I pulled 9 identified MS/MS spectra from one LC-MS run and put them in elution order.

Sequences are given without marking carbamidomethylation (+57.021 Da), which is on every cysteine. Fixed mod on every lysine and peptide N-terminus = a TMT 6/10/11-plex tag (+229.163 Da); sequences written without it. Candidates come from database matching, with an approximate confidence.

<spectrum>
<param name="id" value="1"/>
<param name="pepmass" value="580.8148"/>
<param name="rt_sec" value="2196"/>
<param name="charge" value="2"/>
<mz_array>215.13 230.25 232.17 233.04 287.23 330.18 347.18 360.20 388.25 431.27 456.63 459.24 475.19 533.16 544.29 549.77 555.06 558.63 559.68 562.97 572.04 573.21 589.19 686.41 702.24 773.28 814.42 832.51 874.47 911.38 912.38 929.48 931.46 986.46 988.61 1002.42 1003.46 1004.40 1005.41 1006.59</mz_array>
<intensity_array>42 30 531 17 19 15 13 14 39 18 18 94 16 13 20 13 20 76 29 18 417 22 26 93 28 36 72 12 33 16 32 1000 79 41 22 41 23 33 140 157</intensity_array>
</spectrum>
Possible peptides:
  GTALNQDGR, almost certain
Fragment assignments:
ion	m/z
y2-NH3	215.13
y2	232.17
y3	347.18
a2	360.20
b2	388.25
a3	431.27
b3	459.24
a4	544.29
p-H2O(2+)	572.04
y5	589.19
b5	686.41
y6	702.24
y7	773.28
b6	814.42
y8	874.47
b7-NH3	912.38
b7	929.48
b8	986.46

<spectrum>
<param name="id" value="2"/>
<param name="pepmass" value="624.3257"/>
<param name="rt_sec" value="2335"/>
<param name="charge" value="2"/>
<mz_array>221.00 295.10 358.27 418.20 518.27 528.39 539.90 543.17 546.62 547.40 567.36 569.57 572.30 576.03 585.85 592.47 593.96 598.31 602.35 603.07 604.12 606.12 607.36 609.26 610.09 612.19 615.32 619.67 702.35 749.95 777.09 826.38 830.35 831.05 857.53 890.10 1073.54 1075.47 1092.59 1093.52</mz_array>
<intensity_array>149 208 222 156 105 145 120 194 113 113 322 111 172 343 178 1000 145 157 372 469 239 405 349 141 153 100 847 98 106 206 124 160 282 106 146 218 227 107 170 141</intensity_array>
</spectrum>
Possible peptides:
  QLTEENER, almost certain
Fragment assignments:
ion	m/z
b1	358.27
y3	418.20
b3	572.30
p-H2O(2+)	615.32
y6	777.09
b5	830.35
b7	1073.54

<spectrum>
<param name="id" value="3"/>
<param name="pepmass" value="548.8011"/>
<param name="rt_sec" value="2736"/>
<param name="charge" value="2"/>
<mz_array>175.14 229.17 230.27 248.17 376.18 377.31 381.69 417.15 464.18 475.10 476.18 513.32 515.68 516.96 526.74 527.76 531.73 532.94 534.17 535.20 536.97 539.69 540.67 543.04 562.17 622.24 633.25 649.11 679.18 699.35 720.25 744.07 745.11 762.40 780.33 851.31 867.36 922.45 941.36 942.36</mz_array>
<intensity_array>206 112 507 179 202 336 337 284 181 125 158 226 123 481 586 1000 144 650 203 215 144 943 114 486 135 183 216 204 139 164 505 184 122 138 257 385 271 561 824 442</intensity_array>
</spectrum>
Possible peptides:
  FSASGTAAR, almost certain
Fragment assignments:
ion	m/z
y1	175.14
y5-H2O(2+) or y2-NH3	229.17
b1	377.31
b2	464.18
y5	475.10
b3	535.20
p-H2O(2+)	539.69
y6	562.17
b4	622.24
y7	633.25
b5	679.18
y8	720.25
b6-H2O	762.40
b6	780.33
b7	851.31
b8	922.45

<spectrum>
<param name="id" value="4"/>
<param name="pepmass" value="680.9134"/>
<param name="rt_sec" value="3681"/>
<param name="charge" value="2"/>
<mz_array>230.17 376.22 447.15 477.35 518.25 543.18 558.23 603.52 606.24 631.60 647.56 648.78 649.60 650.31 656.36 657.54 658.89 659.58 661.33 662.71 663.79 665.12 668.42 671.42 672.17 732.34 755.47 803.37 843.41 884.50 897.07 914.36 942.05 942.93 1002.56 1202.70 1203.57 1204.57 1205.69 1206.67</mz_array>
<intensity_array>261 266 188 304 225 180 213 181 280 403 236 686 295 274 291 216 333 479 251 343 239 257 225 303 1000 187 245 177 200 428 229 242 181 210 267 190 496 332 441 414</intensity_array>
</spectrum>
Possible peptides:
  EAQATLAAK, almost certain
Fragment assignments:
ion	m/z
y1	376.22
y2	447.15
y3	518.25
b3	558.23
y4	631.60
p-H2O(2+)	672.17
y5	732.34
y6	803.37
b6	843.41
b7	914.36
y8	1002.56

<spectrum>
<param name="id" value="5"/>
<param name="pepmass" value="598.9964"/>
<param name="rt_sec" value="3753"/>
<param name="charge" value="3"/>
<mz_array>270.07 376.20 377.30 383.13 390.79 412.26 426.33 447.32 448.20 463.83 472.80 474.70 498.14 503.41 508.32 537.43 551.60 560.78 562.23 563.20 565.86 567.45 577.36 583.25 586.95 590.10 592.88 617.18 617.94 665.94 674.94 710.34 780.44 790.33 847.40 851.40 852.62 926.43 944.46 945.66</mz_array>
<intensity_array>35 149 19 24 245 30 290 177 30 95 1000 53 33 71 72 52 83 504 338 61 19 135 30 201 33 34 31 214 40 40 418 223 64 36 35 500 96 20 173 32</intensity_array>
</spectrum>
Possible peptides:
  HAINDAPGDLDAK, almost certain
Fragment assignments:
ion	m/z
y1	376.20
y1 isotope	377.30
b5(2+)	390.79
b6(2+)	426.33
y2	447.32
y2 isotope	448.20
y7-H2O(2+)	463.83
y7(2+)	472.80
b7(2+)	474.70
b8(2+)	503.41
y8(2+)	508.32
b9(2+)	560.78
y3	562.23
y3 isotope	563.20
b10(2+)	617.18
b11-H2O(2+)	665.94
b11(2+)	674.94
b12(2+)	710.34
b5	780.44
y5	790.33
y6	847.40
b6	851.40
y7-H2O	926.43
y7	944.46
y7 isotope	945.66

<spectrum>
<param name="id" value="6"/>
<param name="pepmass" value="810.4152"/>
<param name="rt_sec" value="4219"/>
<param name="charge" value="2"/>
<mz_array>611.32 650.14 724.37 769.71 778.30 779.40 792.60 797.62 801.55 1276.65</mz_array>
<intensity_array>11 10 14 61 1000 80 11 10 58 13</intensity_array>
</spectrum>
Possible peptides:
  NGPILM(ox)VGCGNSR, highly likely
Fragment assignments:
ion	m/z
b4	611.32
b5	724.37
p-H2O(2+)	801.55

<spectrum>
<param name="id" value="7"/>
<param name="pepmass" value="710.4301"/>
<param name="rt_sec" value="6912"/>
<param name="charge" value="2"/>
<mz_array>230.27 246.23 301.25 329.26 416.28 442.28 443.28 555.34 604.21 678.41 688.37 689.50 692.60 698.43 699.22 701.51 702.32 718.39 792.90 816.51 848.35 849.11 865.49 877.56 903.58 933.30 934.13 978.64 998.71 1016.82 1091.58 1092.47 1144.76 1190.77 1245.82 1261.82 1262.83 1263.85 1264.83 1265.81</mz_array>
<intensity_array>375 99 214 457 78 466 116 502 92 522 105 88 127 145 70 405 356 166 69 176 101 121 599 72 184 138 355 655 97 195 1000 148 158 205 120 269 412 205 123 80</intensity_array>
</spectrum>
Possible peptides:
  VLLFNSLQTR, almost certain
Fragment assignments:
ion	m/z
a1	301.25
b1	329.26
b2	442.28
b2 isotope	443.28
b3	555.34
y5	604.21
p-H2O(2+)	701.51
y6	718.39
b5	816.51
y7-NH3	848.35
y7	865.49
b6	903.58
y8	978.64
b7-H2O	998.71
b7	1016.82
y9	1091.58
y9 isotope	1092.47
b8	1144.76
b9	1245.82

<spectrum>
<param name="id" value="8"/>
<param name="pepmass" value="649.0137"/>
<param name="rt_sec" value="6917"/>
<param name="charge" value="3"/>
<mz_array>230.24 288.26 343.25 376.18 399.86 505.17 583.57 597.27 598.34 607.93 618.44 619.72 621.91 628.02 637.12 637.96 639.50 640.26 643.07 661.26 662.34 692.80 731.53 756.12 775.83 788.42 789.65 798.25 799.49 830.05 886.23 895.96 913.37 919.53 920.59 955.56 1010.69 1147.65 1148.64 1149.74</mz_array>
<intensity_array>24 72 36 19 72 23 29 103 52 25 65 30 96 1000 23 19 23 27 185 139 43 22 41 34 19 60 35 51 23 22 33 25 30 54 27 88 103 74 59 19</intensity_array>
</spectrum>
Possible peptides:
  QFLIGMLDHPEM(ox)IR, almost certain
Fragment assignments:
ion	m/z
y2	288.26
y10(2+)	607.93
b3	618.44
y5	661.26
y5 isotope	662.34
b4	731.53
b11(2+)	756.12
b5	788.42
y6	798.25
b13(2+)	886.23
y7	913.37
b6	919.53
b6 isotope	920.59
b8	1147.65
b8 isotope	1148.64

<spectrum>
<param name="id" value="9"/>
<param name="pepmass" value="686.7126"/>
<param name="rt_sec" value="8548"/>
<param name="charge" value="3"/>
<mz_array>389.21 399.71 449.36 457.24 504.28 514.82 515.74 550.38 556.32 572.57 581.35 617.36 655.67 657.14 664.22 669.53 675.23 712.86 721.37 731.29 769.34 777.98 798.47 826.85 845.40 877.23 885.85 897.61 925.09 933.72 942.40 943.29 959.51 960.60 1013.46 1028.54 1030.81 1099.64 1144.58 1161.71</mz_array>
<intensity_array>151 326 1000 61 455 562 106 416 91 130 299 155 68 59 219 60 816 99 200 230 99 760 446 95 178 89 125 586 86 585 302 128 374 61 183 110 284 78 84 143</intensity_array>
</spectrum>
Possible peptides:
  NLVELVMANNNIDTLR, almost certain
Fragment assignments:
ion	m/z
y3	389.21
b5(2+)	399.71
b6(2+)	449.36
b2	457.24
y4	504.28
b7(2+)	514.82
b8(2+)	550.38
b3	556.32
y10(2+)	581.35
y5	617.36
b10(2+)	664.22
b11-H2O(2+) or b11-NH3(2+)	712.86
b11(2+)	721.37
y6	731.29
b12(2+)	777.98
b5	798.47
y7	845.40
b14-H2O(2+)	877.23
b14(2+)	885.85
b6	897.61
b15-H2O(2+)	933.72
b15(2+)	942.40
y8	959.51
y8 isotope	960.60
y9-NH3	1013.46
b7	1028.54
b8	1099.64
y10-NH3	1144.58
y10	1161.71

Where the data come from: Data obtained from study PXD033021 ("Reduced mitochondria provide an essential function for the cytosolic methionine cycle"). Sample from Paratrimastix pyriformis. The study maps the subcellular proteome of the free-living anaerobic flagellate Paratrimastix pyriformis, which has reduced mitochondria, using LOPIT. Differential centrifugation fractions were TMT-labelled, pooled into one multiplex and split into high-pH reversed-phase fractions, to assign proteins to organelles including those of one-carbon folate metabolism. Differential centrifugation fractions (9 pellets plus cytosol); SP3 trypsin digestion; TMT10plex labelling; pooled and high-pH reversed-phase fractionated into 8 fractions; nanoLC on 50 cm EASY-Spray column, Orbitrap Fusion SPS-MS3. Conditions of this sample: material: cells; tmt channels: differential centrifugation subcellular fractions (LOPIT). Proteolysis was carried out with trypsin. Instrument: Orbitrap Fusion, CID. Fragment tolerance: 0.5 m/z.